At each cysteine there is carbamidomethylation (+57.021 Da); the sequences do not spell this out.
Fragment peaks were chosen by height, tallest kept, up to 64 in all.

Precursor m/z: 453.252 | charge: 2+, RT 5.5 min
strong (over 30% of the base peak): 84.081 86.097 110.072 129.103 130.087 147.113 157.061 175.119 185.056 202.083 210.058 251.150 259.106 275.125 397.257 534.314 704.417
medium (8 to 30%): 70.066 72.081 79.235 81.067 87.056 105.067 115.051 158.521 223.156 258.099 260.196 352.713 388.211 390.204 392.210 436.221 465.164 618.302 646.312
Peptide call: SNGLHHLK
Match probability: 99%
Modified residues: none | Calculated monoisotopic mass: 904.4879 Da | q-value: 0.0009 | Residues the ladder does not order: S1-N2
Peak labels: immonium K-NH3 (84.081), immonium L/I (86.097), immonium N (87.056), immonium H (110.072), y1-H2O (129.103), y1-NH3 (130.087), y1 (147.113), b2-NH3 (185.056), b2 (202.083), int(LH-CO) (223.156), int(LH) (251.150), b3 (259.106), y2 (260.196), int(HH) (275.125), y6²⁺ (352.713), int(LHH) (388.211), y3 (397.257), y4 (534.314), b6 (646.312), y6 (704.417)

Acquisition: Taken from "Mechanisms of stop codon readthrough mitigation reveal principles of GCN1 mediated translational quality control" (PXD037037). Species listed for the study: Caenorhabditis elegans and Homo sapiens. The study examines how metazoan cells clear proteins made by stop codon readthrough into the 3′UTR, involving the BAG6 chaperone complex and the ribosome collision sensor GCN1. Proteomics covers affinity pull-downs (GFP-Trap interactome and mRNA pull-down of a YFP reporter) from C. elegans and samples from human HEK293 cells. Digestion was done with trypsin. MS instrument: Q Exactive HF | fragmentation: HCD.